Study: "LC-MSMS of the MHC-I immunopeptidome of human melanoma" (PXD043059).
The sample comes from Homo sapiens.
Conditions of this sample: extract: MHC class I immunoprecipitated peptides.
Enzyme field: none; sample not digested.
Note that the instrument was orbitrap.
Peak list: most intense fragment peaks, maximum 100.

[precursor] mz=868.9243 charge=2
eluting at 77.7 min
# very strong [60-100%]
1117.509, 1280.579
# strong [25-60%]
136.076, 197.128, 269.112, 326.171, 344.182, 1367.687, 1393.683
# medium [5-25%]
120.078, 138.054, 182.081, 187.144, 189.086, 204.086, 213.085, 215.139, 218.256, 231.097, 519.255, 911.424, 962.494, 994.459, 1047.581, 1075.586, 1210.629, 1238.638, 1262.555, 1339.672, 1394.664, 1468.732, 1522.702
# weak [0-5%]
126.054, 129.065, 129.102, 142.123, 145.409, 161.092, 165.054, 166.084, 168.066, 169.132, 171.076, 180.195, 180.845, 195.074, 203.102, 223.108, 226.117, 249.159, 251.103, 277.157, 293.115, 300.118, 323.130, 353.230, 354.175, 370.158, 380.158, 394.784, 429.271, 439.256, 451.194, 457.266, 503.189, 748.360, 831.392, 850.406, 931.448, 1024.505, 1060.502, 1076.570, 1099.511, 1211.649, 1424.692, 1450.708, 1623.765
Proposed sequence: LTEIYGERLYETSY, probability 0.99
Molecular formula: C79H117N17O27; Calculated monoisotopic mass: 1735.8305 Da; Organism: Homo sapiens; Neutral mass: 1735.834 Da; Order not fixed by the main ion series: none
Peak assignments:
  182.081 y(1) +Y
  269.112 y(2) +S
  370.158 y(3) +T
  931.448 y(7)
  1060.502 y(8) +E
  1117.509 y(9) +G
  1280.579 y(10) +Y
  1393.683 y(11) +I
  1522.702 y(12) +E
  1623.765 y(13) +T
  215.139 b(2) +LT
  344.182 b(3) +E
  457.266 b(4) +I
  962.494 b(8)
  1075.586 b(9) +L
  1238.638 b(10) +Y
  1367.687 b(11) +E
  1468.732 b(12) +T
  251.103 y(2)-H2O
  1099.511 y(9)-H2O
  1262.555 y(10)-H2O
  197.128 b(2)-H2O
  326.171 b(3)-H2O
  439.256 b(4)-H2O
  1450.708 b(12)-H2O
  187.144 a(2)
  429.271 a(4)
  1047.581 a(9)
  161.092 int(TS-CO)
  171.076 int(TS-H2O)
  189.086 int(TS)
  203.102 int(TE-CO)
  213.085 int(TE-H2O)
  231.097 int(TE)
  249.159 int(IY-CO)
  277.157 int(IY)
  293.115 int(YE)
  136.076 immonium Y